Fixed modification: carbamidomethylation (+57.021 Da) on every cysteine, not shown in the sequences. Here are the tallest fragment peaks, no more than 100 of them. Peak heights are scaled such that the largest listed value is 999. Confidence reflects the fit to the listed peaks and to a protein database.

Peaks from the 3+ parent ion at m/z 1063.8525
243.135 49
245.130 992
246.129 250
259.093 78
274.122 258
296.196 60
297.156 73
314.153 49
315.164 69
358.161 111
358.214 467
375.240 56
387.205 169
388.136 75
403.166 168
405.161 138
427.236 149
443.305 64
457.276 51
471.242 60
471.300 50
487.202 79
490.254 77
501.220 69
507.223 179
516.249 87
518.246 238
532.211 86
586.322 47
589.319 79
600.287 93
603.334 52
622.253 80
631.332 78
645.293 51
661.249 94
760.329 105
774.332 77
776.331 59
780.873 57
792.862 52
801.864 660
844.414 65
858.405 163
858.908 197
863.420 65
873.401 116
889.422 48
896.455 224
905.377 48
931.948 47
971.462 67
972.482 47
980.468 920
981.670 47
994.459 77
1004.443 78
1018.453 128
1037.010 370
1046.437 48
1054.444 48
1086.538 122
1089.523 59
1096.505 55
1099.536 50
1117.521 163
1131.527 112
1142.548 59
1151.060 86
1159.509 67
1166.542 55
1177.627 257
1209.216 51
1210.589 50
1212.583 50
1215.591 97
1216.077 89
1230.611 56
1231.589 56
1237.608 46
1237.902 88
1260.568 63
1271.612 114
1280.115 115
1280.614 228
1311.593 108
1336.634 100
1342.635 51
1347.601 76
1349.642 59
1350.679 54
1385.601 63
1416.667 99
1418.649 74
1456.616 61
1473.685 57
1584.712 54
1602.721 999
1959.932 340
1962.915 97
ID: MIICLEEEVLPFIPSASEHMLKDCEAK (confident)
PTMs: only the fixed ones
Calculated mass: 3188.5266 Da
Mass error: +2.8 ppm
Matched intensity: 75%
Observed mass: 3188.536 Da
What each peak is: 1602.721: y14; 245.130: b2; 980.468: y17^2; 801.864: y14^2; 358.214: b3; 1037.010: y18^2; 1959.932: y17; 274.122: internal-IC; 246.129: internal-IC-CO; 518.246: b4; 1280.614: y22^2+i; 858.908: y15^2+i; 507.223: y4; 387.205: internal-IIC; 403.166: internal-CLE; 1117.521: b9; 858.405: y15^2; 1018.453: b8; 1086.538: y19^2; 1280.115: y22^2; 1271.612: y22-NH3^2; 1131.527: y9; 358.161: internal-EEV; 1336.634: y23^2; 1416.667: y24^2; 1215.591: y21^2; 1216.077: y21^2+i; 516.249: internal-ICLE; 532.211: internal-CLEE; 1151.060: y20^2; 622.253: y5; 487.202: internal-EEEV; 259.093: internal-EE; 631.332: b5; 994.459: y8; 490.254: a4; 1347.601: y11; 388.136: internal-EEE; 1418.649: y12; 501.220: internal-LEEE; 971.462: y17-H2O^2; 863.420: y7; 1260.568: y10; 471.242: internal-EEVL; 1142.548: y20-NH3^2; 1089.523: b19-H2O^2; 1230.611: b10; 1584.712: y14-H2O; 603.334: a5; 792.862: y14-H2O^2; 457.276: internal-VLPF; 1099.536: b9-H2O; 1212.583: b10-H2O; 471.300: internal-LPFI; 243.135: internal-LE; 889.422: b7; 931.948: y16^2

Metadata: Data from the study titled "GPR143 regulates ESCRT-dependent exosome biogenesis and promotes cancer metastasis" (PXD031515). The analysed material came from Homo sapiens. The instrument in this experiment was Q Exactive.